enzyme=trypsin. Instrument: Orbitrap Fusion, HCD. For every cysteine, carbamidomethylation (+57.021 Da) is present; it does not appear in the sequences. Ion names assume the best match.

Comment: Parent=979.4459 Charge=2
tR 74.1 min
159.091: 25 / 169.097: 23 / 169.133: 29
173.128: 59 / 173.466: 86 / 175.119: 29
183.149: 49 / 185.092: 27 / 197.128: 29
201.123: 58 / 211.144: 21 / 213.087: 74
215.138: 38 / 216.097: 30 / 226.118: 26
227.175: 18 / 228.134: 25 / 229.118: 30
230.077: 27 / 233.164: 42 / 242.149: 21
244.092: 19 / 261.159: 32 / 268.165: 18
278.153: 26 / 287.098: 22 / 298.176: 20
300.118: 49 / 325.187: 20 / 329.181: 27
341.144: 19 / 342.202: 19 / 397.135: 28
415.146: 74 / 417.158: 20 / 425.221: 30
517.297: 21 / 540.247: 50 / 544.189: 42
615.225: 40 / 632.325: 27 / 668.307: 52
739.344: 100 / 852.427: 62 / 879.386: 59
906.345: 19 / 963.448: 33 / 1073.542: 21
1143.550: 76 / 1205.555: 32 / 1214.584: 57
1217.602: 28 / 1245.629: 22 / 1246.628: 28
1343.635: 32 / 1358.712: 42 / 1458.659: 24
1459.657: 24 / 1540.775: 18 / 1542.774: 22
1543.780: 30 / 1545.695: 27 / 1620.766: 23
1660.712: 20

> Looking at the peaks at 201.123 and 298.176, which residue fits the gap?
Measured gap 97.053 versus residue mass 97.053: a match to proline (P).

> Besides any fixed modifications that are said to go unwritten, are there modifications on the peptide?
No, nothing to report.

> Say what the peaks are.
y2 278.15, y3 425.22, y4 540.25, y5 668.31, y6 739.34, y7 852.43, y9 1143.55, y10 1214.58, y11 1343.64, y12 1458.66, y13 1545.70, y14 1660.71, y15++ 879.39, b2 201.12, b3 298.18, a2 173.13, int SPD 300.12, int PDSD 415.15, int PDSDE 544.19, int PDSDEA 615.23, y12 M+1 1459.66

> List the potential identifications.
- ISPDSDEAYQLAQDFMK [secure]

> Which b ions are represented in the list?
b2 and b3.

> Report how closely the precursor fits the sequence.
m/z (calc) = 979.4460; error = -0.1 ppm.